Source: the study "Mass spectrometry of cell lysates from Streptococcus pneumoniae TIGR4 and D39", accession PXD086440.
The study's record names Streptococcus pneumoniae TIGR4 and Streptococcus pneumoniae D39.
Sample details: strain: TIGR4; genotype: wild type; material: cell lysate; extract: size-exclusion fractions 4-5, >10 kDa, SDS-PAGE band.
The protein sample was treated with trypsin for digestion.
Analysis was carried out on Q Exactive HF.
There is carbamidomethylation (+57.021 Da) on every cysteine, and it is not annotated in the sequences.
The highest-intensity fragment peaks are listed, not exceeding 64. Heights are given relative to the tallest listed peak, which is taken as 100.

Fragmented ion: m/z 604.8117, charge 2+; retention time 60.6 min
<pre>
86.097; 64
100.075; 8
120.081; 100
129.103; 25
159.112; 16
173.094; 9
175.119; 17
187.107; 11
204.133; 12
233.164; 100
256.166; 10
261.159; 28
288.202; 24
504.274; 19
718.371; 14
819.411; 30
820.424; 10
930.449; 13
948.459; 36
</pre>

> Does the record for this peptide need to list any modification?
No modification to report.

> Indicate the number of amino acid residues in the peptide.
Its length is 10 residues.

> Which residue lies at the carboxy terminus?
Arginine, i.e. R.

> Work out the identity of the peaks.
175.119 y1 | 288.202 y2 | 504.274 y4 | 718.371 y6 | 819.411 y7 | 948.459 y8 | 261.159 b2 | 930.449 y8-H2O | 233.164 a2 | 159.112 int VS-CO | 187.107 int VS | 86.097 Imm-L/I | 120.081 Imm-F

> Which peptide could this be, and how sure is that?
FLETDVSEIR [0.99]

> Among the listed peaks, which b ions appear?
b2.

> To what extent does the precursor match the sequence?
By calculation the m/z is 604.8115, which means an error of +0.3 ppm.

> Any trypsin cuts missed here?
There are none.